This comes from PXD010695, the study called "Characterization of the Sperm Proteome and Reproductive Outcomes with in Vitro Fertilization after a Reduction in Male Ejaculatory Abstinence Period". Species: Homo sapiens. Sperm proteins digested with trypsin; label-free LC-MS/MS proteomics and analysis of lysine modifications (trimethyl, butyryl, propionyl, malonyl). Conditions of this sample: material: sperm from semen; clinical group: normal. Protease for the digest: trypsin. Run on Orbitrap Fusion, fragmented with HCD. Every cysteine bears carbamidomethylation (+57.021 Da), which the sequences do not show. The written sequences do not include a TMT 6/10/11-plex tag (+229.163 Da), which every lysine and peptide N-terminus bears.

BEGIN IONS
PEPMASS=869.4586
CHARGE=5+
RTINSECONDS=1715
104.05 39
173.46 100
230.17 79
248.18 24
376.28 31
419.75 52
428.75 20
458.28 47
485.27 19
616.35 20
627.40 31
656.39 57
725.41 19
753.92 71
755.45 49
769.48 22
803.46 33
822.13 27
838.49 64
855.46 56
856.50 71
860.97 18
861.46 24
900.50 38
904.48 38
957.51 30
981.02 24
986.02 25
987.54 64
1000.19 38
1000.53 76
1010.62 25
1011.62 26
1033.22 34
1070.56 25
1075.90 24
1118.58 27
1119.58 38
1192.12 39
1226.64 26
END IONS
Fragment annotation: {"M immonium": 104.05, "tag ion": 230.17, "y1": 376.28, "b2": 458.28, "EEK internal": 616.35, "b4": 656.39, "y8 2+": 725.41, "y9 2+": 753.92, "b5": 755.45, "y10 2+": 803.46, "b6-H2O": 838.49, "b6": 856.50, "y11 2+": 860.97, "y12 2+": 904.48, "b13 2+": 981.02, "y13 2+": 986.02, "b7": 987.54, "y20 3+": 1000.19, "y20 3+ isotope": 1000.53, "y21 3+": 1033.22, "y22 3+": 1075.90, "b8": 1118.58, "y23 3+": 1119.58, "y17 2+": 1192.12}
Possible peptides:
1. IDPTVTMMQVEEKPDVTYSDVGGCKEQIEK: 98%
PTMs: only the fixed ones
Theoretical neutral mass: 4342.2558 Da
Error: +0.2 ppm
Share of listed intensity explained: 65%
Bond coverage: 16 of 29
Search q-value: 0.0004
Protein: 26S proteasome regulatory subunit 7 (PSMC2, P35998)
Precursor neutral mass: 4342.257 Da